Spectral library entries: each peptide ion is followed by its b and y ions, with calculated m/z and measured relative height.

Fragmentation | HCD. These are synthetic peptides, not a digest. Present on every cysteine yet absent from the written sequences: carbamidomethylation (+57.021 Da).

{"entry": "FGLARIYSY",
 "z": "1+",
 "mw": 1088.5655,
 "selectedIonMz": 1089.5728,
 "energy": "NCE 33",
 "peaks": {"942.504": [5, "y8"],"908.499": [32, "b8"],"885.483": [6, "y7"],"821.467": [19, "b7"],"772.399": [10, "y6"],"701.362": [11, "y5"],"658.404": [19, "b6"],"545.319": [100, "b5"],"432.177": [5, "y3"],"389.218": [24, "b4"],"318.181": [45, "b3"],"269.113": [9, "y2"],"205.097": [10, "b2"]}}

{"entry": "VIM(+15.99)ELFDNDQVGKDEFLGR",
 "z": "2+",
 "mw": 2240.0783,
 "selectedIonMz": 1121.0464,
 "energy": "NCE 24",
 "peaks": {"1639.771": [57, "y14"],"1620.757": [12, "b14"],"1492.703": [56, "y13"],"1377.676": [72, "y12"],"1320.614": [28, "b11"],"1263.633": [24, "y11"],"1221.546": [21, "b10"],"1148.606": [63, "y10"],"1093.487": [31, "b9"],"1020.547": [34, "y9"],"1014.970": [58, "y17 2+"],"941.453": [23, "y16 2+"],"921.479": [100, "y8"],"876.931": [28, "y15 2+"],"864.417": [48, "b7"],"820.389": [10, "y14 2+"],"749.390": [21, "b6"],"746.855": [6, "y13 2+"],"736.362": [33, "y6"],"621.336": [62, "y5"],"602.322": [46, "b5"],"492.293": [39, "y4"],"489.238": [61, "b4"],"360.195": [31, "b3"],"345.224": [22, "y3"],"232.140": [45, "y2"],"213.160": [6, "b2"],"175.119": [9, "y1"]}}

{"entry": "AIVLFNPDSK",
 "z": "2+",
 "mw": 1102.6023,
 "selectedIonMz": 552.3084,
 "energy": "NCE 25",
 "peaks": {"1032.572": [1, "y9"],"957.504": [1, "b9"],"919.488": [92, "y8"],"870.472": [1, "b8"],"820.420": [83, "y7"],"707.336": [100, "y6"],"658.392": [2, "b6"],"560.267": [22, "y5"],"544.349": [3, "b5"],"516.790": [2, "y9 2+"],"460.248": [29, "y8 2+"],"446.225": [18, "y4"],"410.714": [3, "y7 2+"],"397.281": [13, "b4"],"354.172": [1, "y6 2+"],"349.172": [1, "y3"],"284.197": [63, "b3"],"234.145": [6, "y2"],"185.128": [79, "b2"],"147.113": [1, "y1"]}}

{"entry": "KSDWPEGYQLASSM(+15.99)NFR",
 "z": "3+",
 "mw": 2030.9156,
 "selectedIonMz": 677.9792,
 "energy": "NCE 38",
 "peaks": {"1204.563": [5, "b10"],"1091.479": [45, "b9"],"1069.510": [5, "y9"],"963.421": [54, "b8"],"941.451": [23, "y8"],"828.367": [77, "y7"],"800.357": [100, "b7"],"757.330": [96, "y6"],"743.336": [34, "b6"],"725.336": [5, "b13 2+"],"670.298": [37, "y5"],"583.266": [20, "y4"],"546.243": [6, "b9 2+"],"535.258": [3, "y9 2+"],"517.241": [56, "b4"],"482.214": [4, "b8 2+"],"471.229": [9, "y8 2+"],"436.230": [37, "y3"],"400.682": [8, "b7 2+"],"379.169": [5, "y6 2+"],"335.652": [5, "y5 2+"],"331.161": [16, "b3"],"322.187": [18, "y2"],"216.134": [10, "b2"],"175.119": [59, "y1"]}}

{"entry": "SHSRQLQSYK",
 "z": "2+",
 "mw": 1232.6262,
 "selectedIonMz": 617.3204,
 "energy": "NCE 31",
 "peaks": {"1087.528": [59, "b9"],"1009.543": [55, "y8"],"924.465": [66, "b8"],"922.510": [11, "y7"],"837.433": [89, "b7"],"709.374": [29, "b6"],"596.290": [14, "b5"],"573.804": [20, "y9 2+"],"544.268": [36, "b9 2+"],"525.267": [10, "y4"],"505.275": [8, "y8 2+"],"468.231": [12, "b4"],"462.736": [100, "b8 2+"],"419.220": [42, "b7 2+"],"397.208": [66, "y3"],"355.191": [7, "b6 2+"],"312.130": [8, "b3"],"310.176": [54, "y2"],"225.098": [81, "b2"],"147.113": [64, "y1"]}}

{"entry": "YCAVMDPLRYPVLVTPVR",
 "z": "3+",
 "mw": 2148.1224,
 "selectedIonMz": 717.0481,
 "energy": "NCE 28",
 "peaks": {"1043.625": [2, "y9"],"993.537": [16, "y17 2+"],"938.478": [3, "b16 2+"],"913.521": [100, "y16 2+"],"880.561": [3, "y8"],"878.003": [41, "y15 2+"],"828.469": [42, "y14 2+"],"762.948": [13, "y13 2+"],"705.435": [46, "y12 2+"],"684.440": [5, "y6"],"635.291": [2, "b10 2+"],"571.356": [3, "y5"],"494.207": [4, "b4"],"395.138": [12, "b3"],"371.240": [2, "y3"],"324.101": [19, "b2"],"175.119": [6, "y1"]}}

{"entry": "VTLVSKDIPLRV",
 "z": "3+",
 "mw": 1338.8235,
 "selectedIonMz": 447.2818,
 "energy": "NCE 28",
 "peaks": {"1026.631": [3, "y9"],"927.562": [17, "y8"],"856.514": [2, "b8"],"840.530": [4, "y7"],"743.430": [14, "b7"],"712.435": [19, "y6"],"628.403": [4, "b6"],"620.885": [84, "y11 2+"],"611.880": [6, "b11 2+"],"597.408": [13, "y5"],"570.361": [100, "y10 2+"],"513.819": [41, "y9 2+"],"500.308": [1, "b5"],"484.324": [70, "y4"],"464.285": [34, "y8 2+"],"420.769": [9, "y7 2+"],"413.276": [2, "b4"],"387.271": [6, "y3"],"372.219": [2, "b7 2+"],"314.705": [2, "b6 2+"],"314.207": [5, "b3"],"299.208": [1, "y5 2+"],"274.187": [2, "y2"],"242.666": [21, "y4 2+"],"201.123": [31, "b2"],"118.086": [1, "y1"]}}